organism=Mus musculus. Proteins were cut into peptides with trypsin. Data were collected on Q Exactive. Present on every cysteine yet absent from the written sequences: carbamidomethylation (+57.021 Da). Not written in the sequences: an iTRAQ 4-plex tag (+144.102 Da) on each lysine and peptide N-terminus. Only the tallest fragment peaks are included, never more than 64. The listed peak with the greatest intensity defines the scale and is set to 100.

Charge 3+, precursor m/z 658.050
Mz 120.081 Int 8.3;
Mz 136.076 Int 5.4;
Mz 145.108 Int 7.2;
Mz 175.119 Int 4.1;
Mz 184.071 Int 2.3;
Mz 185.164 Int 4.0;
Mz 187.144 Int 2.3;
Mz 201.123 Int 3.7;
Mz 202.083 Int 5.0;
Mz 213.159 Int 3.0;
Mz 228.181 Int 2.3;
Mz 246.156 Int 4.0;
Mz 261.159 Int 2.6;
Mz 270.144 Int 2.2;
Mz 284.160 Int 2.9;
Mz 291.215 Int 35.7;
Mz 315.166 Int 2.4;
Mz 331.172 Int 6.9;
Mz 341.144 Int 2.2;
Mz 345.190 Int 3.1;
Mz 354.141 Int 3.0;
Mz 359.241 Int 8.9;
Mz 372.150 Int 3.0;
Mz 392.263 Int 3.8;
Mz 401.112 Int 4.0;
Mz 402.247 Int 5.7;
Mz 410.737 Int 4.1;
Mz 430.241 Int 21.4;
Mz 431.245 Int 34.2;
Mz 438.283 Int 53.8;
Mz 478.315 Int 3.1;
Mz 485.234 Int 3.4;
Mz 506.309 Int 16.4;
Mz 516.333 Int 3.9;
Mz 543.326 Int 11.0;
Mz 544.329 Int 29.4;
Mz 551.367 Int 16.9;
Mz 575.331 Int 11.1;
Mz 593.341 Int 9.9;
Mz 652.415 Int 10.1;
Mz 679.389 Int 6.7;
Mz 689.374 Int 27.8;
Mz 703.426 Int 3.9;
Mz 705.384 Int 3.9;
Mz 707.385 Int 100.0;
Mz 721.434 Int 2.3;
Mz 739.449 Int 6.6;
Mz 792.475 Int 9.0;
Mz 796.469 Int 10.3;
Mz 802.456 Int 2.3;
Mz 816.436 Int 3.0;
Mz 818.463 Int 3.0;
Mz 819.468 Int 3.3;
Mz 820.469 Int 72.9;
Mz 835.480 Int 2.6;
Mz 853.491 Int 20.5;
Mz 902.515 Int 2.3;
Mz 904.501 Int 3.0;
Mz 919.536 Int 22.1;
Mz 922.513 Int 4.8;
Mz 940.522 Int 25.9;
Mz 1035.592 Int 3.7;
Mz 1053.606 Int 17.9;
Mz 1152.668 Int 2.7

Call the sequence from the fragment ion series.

Given a precursor m/z of 658.050 and a charge of 3+, the neutral mass equals 1971.128 Da.

The y ions, taken from the C-terminus, build up from water plus a proton (19.018):
y1 291.215: +272.197 = K(+144.10)
y2 438.283: +147.068 = F
y3 551.367: +113.084 = L/I
y4 652.415: +101.048 = T
y5 739.449: +87.034 = S
y6 796.469: +57.020 = G
y7 853.491: +57.022 = G
y8 940.522: +87.031 = S
y9 1053.606: +113.084 = L/I
y10 1152.668: +99.062 = V
From the end of the y ladder to the whole peptide (MH+): 819.47 = an open gap

The b-ion series, read from the N-terminus, with a start of 1.007 (one proton):
b1 246.156: +245.149 = T with the terminal +144.10
b2 359.241: +113.085 = L/I
b3 506.309: +147.068 = F
b4 593.341: +87.032 = S
b5 707.385: +114.044 = N
b6 820.469: +113.084 = L/I
b7 919.536: +99.067 = V

The matching sequence is TLFSNIVLSGGSTLFK, which has a calculated mass of 1971.128 Da. The masses do not tell L from I, so that choice is not read from the ladders.

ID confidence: secure
Fragment matches:
120.081: imm F
145.108: whole tag
184.071: int SN-H2O
185.164: int IV-CO
201.123: int LS
202.083: int SN
213.159: int IV
246.156: b1
261.159: int LF
291.215: y1
315.166: int SNI
359.241: b2
438.283: y2
478.315: a3
506.309: b3
551.367: y3
575.331: b4-H2O
593.341: b4
652.415: y4
679.389: a5
689.374: b5-H2O
707.385: b5
721.434: y5-H2O
739.449: y5
792.475: a6
796.469: y6
802.456: b6-H2O
820.469: b6
835.480: y7-H2O
853.491: y7
902.515: b7-NH3
919.536: b7
922.513: y8-H2O
940.522: y8
1035.592: y9-H2O
1053.606: y9
1152.668: y10